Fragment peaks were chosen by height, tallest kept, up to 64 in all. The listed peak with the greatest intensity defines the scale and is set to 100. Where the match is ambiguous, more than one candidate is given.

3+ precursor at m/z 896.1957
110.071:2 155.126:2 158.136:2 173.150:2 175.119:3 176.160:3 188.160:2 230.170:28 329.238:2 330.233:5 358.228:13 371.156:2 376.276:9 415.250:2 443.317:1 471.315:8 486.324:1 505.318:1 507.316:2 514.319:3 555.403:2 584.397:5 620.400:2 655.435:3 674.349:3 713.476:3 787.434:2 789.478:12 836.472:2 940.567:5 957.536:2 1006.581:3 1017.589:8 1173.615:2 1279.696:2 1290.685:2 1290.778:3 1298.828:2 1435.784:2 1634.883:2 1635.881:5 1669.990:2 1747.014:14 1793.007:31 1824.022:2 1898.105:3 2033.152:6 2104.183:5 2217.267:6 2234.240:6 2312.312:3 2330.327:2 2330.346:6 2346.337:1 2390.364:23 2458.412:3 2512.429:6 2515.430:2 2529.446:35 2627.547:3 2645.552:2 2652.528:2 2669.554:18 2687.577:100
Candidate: (+229.16)-QLLAGLDK(+229.16)VASDLDRQEK(+229.16)
Match probability: 99%
Close rivals: -
Monoisotopic mass: 2685.5634 Da
Matched intensity: 28%
Bonds covered: 10 of 17
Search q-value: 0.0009
Source protein: Periplakin (PPL, O60437)
Protein positions: 506-523
Organism: Homo sapiens
Observed mass: 2685.565 Da
Stretches of unproven order: G5-D7, K8-V9, A10-D12, L13-D14, R15-Q16
Peak identities:
whole tag: 230.170
a1: 330.233
b1: 358.228
y1: 376.276
a2: 443.317
b2: 471.315
y2: 505.318
b3: 584.397
b4: 655.435
y4: 789.478
b7: 940.567
y6: 1017.589
y9: 1290.685
b12: 1669.990
y11: 1747.014
b14: 1898.105
y17-NH3: 2312.312

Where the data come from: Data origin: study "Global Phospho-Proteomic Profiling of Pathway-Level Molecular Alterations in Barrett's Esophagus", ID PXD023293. Species of origin: Homo sapiens. Sample details: material: esophageal biopsy; multiplexed: Barrett's esophagus, paired adjacent normal and non-Barrett's control biopsies. Proteolysis: trypsin. Note that the instrument was Q Exactive HF-X. The software merged each recognised isotope cluster into one peak at charge 1.